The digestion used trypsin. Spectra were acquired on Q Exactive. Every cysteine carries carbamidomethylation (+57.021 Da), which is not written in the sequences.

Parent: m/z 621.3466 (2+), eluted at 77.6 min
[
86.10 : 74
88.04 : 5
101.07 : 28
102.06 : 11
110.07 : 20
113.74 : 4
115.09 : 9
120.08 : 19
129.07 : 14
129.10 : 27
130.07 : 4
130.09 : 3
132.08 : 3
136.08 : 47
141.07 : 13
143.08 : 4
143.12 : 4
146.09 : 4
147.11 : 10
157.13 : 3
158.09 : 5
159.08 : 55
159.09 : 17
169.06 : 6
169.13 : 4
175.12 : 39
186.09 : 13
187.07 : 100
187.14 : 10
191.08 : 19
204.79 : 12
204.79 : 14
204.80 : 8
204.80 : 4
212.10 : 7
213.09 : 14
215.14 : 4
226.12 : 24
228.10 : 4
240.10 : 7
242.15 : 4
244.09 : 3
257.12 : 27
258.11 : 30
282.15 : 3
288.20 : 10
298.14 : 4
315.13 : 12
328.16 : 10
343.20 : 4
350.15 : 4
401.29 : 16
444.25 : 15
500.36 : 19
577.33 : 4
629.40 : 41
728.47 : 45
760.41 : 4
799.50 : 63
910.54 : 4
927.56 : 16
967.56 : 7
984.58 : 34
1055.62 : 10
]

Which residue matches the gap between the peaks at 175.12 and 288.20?
The step is 113.08; leucine or isoleucine (L/I) has residue mass 113.08 and matches it.

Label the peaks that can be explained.
86.10 → imm(L/I)
88.04 → a1+
101.07 → imm(Q)
102.06 → imm(E)
115.09 → int. AA-CO
129.07 → int. AG
143.08 → int. AA
158.09 → y1-NH3+
159.08 → a2+
169.06 → b2-H2O+
175.12 → y1+
186.09 → int. GQ
187.07 → b2+
240.10 → b3-H2O+
257.12 → int. AGQ
258.11 → b3+
288.20 → y2+
315.13 → b4+
328.16 → int. AAGQ
401.29 → y3+
500.36 → y4+
629.40 → y5+
728.47 → y6+
799.50 → y7+
910.54 → y8-NH3+
927.56 → y8+
967.56 → y9-NH3+
984.58 → y9+
1055.62 → y10+

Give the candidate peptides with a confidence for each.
{"DAAGQAVEVLLR": 0.99}

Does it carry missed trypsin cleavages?
Missed sites: 0.